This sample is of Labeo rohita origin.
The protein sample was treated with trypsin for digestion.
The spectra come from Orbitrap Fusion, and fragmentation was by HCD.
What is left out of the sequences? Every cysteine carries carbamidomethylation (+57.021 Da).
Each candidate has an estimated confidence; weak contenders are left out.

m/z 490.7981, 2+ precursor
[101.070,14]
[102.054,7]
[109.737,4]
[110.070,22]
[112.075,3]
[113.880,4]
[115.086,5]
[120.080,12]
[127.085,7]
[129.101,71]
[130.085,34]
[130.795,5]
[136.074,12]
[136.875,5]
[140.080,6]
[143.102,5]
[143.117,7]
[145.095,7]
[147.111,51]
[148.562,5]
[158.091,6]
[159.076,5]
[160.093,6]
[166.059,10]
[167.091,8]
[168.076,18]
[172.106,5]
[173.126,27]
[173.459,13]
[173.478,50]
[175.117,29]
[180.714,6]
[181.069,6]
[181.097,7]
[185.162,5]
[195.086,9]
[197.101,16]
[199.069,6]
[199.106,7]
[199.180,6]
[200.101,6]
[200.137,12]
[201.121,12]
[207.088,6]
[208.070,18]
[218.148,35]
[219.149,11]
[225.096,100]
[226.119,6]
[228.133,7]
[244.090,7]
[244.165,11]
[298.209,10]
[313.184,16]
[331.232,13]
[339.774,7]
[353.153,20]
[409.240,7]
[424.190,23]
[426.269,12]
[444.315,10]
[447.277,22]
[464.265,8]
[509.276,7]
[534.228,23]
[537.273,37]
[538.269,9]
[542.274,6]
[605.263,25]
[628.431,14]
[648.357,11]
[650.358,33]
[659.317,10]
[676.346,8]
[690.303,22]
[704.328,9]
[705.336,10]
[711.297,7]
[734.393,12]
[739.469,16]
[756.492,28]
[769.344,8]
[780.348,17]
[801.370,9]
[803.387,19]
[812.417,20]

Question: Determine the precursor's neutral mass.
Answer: A neutral mass of 979.582 Da follows from (m/z − 1.00728) × 2.

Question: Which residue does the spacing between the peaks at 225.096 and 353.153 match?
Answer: That is a gap of 128.057, so it matches glutamine (Q) (residue mass 128.059).

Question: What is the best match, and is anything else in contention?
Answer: SHQAIIIAK (0.99)

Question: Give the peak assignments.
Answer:
147.111  y1
218.148  y2
331.232  y3
444.315  y4
628.431  y6
756.492  y7
447.277  y8^2+
225.096  b2
353.153  b3
424.190  b4
537.273  b5
650.358  b6
129.101  y1-18
130.085  y1-17
200.137  y2-18
201.121  y2-17
739.469  y7-17
207.088  b2-18
197.101  a2
509.276  a5
298.209  AII internal
313.184  QAI internal
426.269  QAII internal
101.070  immonium Q
110.070  immonium H
219.149  y2 isotope